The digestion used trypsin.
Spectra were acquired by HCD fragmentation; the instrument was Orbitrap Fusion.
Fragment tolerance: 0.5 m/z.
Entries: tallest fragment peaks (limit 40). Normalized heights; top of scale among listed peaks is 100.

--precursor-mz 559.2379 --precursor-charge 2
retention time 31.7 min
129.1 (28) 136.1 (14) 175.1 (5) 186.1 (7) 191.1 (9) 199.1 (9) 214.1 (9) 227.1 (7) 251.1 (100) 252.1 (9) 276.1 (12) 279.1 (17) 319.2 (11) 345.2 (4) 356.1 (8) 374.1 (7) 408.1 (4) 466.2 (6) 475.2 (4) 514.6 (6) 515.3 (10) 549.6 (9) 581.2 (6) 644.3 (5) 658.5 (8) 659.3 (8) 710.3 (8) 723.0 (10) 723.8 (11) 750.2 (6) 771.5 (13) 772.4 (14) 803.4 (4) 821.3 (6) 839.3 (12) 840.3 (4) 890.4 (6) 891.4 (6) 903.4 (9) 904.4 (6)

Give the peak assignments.
immonium Y (136.1), y2 (191.1), a2 (251.1), b2 (279.1), y3 (319.2), b3 (408.1), y4 (466.2), y5 (581.2), y6 (710.3), y7-H2O (821.3), y7 (839.3), y7 isotope (840.3)

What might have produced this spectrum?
{"DYEEDFKTA": "confident"}

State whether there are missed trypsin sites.
missed=1; after K7.